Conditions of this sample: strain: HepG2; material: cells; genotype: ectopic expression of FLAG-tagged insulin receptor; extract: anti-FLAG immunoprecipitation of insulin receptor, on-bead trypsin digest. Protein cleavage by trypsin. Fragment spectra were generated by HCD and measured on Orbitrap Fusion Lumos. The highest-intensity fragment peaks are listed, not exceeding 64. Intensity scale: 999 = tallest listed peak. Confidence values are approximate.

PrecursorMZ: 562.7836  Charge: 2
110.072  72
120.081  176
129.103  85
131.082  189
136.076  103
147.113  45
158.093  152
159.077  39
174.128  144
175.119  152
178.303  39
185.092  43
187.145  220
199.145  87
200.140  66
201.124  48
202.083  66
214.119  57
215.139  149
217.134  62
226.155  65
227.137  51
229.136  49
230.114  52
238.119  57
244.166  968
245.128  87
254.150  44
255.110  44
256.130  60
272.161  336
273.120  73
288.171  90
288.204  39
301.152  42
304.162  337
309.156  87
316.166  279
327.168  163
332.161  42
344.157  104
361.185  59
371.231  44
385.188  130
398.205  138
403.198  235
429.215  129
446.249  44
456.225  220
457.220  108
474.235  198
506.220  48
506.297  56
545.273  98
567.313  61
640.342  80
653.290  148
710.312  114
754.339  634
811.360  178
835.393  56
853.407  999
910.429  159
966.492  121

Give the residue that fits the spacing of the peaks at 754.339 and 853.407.
A gap of 99.068 fits valine (V), residue mass 99.068.

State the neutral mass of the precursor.
The value is 1123.553 Da, the product of (m/z − 1.00728) and 2.

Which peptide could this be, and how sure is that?
(cam)-TLVTFSDER (85%) / anything else (15%)

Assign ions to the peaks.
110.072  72 none
120.081  176 imm F
129.103  85 none
131.082  189 a1
136.076  103 none
147.113  45 none
158.093  152 y1-NH3
159.077  39 b1
174.128  144 none
175.119  152 y1
178.303  39 none
185.092  43 none
187.145  220 none
199.145  87 none
200.140  66 none
201.124  48 internal VT
202.083  66 none
214.119  57 none
215.139  149 none
217.134  62 none
226.155  65 none
227.137  51 none
229.136  49 none
230.114  52 none
238.119  57 none
244.166  968 a2
245.128  87 none
254.150  44 b2-H2O
255.110  44 none
256.130  60 none
272.161  336 b2
273.120  73 none
288.171  90 none
288.204  39 none
301.152  42 none
304.162  337 y2
309.156  87 none
316.166  279 none
327.168  163 none
332.161  42 none
344.157  104 none
361.185  59 none
371.231  44 b3
385.188  130 none
398.205  138 none
403.198  235 none
429.215  129 none
446.249  44 none
456.225  220 none
457.220  108 none
474.235  198 none
506.220  48 y4
506.297  56 none
545.273  98 none
567.313  61 none
640.342  80 none
653.290  148 y5
710.312  114 none
754.339  634 y6
811.360  178 none
835.393  56 y7-H2O
853.407  999 y7
910.429  159 none
966.492  121 y8

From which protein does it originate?
Insulin receptor (INSR, P06213), residues 595 to 603.